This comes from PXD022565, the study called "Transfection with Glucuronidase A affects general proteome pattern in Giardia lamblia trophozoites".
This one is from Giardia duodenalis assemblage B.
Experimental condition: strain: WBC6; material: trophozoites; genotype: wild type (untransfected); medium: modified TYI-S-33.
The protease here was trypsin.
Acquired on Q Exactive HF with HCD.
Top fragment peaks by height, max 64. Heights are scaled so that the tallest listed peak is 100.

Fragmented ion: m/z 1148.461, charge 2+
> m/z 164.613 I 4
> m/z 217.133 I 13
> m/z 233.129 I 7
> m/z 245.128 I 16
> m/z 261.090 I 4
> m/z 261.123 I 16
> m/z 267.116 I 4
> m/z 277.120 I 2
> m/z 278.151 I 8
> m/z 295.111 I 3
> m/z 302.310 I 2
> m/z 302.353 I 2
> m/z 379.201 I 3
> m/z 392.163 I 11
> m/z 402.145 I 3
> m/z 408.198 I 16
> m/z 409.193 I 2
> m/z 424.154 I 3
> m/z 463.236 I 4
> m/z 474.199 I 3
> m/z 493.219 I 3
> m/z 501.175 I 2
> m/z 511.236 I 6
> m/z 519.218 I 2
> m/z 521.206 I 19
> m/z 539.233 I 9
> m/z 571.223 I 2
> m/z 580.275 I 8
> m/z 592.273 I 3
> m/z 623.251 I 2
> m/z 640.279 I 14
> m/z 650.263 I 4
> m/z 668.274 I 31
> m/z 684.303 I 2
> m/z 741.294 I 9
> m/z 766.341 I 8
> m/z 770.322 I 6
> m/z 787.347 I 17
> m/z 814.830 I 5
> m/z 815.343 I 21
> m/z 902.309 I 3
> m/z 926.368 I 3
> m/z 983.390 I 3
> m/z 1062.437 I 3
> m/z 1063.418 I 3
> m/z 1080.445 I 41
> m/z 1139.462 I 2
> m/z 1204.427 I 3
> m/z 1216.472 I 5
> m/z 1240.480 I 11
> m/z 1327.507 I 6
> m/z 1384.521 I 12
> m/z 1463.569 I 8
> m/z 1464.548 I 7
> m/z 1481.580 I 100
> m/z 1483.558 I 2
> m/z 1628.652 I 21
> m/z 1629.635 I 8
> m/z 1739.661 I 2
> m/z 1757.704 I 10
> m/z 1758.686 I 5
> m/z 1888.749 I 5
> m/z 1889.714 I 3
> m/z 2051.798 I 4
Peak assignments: 278.151 y2 +MK; 379.201 y3 +T; 580.275 y5 +SN; 766.341 y7 +GE; 926.368 y8 +C[+57.0215]; 983.390 y9 +G; 1080.445 y10 +P; 1240.480 y11 +C[+57.0215]; 1327.507 y12 +S; 1384.521 y13 +G; 1481.580 y14 +P; 741.294 y14++; 1628.652 y15 +F; 814.830 y15++; 1757.704 y16 +E; 1888.749 y17 +M; 2051.798 y18 +Y; 245.128 b2 +FP; 539.233 b4 +YM; 668.274 b5 +E; 815.343 b6 +F; 1216.472 b10; 261.123 y2-NH3; 1062.437 y10-H2O; 1063.418 y10-NH3; 1463.569 y14-H2O; 1464.548 y14-NH3; 650.263 b5-H2O; 217.133 a2; 511.236 a4; 640.279 a5; 787.347 a6; 1139.462 p-H2O++; 261.090 internal ME; 267.116 internal YM-CO; 277.120 internal EF; 295.111 internal YM; 392.163 internal PYM; 402.145 internal PGSC[+57.0215]; 424.154 internal YME; 501.175 internal PGC[+57.0215]GE; 521.206 internal PYME; 571.223 internal YMEF
Ranked matches:
1. FPYMEFPGSC[+57.0215]PGC[+57.0215]GESNTMK - 0.99
Theoretical neutral mass: 2294.9105 Da | Cleavages seen: 15 of 19 | Protein match: pyruvate dehydrogenase (NADP(+)) (QR46_1528, A0A132NWP1) | Taxon: Giardia duodenalis